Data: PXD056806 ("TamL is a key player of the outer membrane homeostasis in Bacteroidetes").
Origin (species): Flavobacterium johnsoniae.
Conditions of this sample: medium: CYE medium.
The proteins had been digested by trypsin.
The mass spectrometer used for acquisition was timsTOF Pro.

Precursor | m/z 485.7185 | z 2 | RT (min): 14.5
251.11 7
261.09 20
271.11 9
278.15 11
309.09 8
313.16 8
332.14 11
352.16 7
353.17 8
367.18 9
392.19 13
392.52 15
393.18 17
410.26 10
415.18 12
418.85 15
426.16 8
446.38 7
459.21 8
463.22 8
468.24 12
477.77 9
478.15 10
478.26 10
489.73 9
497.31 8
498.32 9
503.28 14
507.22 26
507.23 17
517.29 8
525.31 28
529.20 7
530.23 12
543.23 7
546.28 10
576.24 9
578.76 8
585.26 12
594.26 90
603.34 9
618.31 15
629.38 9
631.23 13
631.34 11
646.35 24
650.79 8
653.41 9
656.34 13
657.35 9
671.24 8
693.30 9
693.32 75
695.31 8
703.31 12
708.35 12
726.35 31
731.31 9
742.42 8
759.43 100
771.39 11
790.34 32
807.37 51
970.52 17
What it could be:
  YNVSNDMK | 0.99
Modifications: none
Monoisotopic mass: 969.4226 Da
Matched intensity: 32%
Backbone bonds with an ion: 6 of 7
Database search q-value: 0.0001
Species: Flavobacterium johnsoniae
Measured neutral mass: 969.422 Da
Stretches of unproven order: M7-K8
What each peak is: b2-NH3 at 261.09, y2 at 278.15, y3 at 393.18, y4 at 507.22, y5-H2O at 576.24, y5 at 594.26, y6 at 693.32, y7-NH3 at 790.34, y7 at 807.37